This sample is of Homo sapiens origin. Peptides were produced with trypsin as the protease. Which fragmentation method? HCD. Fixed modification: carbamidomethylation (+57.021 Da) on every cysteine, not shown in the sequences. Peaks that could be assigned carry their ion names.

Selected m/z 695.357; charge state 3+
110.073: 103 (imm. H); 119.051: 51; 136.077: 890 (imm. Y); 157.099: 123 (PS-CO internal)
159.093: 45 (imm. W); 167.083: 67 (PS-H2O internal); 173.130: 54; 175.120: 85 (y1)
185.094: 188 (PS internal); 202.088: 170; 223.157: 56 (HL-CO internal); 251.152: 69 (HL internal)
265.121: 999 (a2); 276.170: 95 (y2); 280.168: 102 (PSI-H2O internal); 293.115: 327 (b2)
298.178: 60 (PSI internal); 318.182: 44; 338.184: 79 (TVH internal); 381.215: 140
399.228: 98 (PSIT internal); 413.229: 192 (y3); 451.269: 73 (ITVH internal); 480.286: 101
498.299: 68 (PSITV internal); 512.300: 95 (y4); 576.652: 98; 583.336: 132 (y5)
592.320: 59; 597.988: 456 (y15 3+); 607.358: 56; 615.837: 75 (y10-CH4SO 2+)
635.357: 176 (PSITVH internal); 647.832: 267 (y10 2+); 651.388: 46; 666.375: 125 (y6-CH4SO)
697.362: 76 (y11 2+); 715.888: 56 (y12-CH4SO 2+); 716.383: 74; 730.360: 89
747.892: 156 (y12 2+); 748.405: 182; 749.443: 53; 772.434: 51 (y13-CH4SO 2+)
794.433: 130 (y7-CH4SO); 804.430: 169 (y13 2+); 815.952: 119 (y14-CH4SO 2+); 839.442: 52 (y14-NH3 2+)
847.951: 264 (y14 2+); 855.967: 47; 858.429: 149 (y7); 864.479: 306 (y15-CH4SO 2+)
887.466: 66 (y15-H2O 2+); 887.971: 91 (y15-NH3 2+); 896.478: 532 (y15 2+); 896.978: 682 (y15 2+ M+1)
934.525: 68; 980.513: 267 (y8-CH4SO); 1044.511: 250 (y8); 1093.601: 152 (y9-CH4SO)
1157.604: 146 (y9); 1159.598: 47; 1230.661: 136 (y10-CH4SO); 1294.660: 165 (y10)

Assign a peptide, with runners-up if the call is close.
YEPSITVHLWQM[+15.9949]AVHTR (99%)